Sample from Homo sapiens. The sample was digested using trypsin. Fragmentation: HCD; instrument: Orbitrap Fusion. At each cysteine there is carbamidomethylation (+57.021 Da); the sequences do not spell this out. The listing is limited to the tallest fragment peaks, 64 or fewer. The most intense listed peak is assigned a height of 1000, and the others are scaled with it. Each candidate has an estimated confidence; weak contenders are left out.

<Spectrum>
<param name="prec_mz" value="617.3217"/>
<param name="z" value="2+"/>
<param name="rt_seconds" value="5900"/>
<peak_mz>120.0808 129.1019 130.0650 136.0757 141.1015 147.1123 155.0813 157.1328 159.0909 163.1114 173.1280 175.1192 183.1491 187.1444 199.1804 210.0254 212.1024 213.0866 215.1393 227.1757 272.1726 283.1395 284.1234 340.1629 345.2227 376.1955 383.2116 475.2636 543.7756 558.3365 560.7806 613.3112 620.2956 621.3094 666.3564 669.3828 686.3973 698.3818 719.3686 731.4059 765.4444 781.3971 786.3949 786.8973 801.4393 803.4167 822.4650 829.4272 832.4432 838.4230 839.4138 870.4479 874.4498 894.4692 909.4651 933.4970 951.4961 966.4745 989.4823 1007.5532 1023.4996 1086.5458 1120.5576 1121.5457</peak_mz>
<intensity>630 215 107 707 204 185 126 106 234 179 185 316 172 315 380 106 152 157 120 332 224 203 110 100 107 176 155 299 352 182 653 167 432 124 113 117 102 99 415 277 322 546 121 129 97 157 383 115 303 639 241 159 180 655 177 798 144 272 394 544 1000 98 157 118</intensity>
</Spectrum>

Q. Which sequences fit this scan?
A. {"LPGGAGPASGFFR": "99%"}

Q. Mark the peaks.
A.
- y11, 1023.4996
- y12++, 560.7806
- y8, 838.4230
- imm(F), 120.0808
- y7, 781.3971
- y1, 175.1192
- y10, 966.4745
- int. PGGA, 283.1395
- y9, 909.4651
- a2, 183.1491
- y5, 613.3112
- y12, 1120.5576
- int. PGG, 212.1024
- int. PGGAG, 340.1629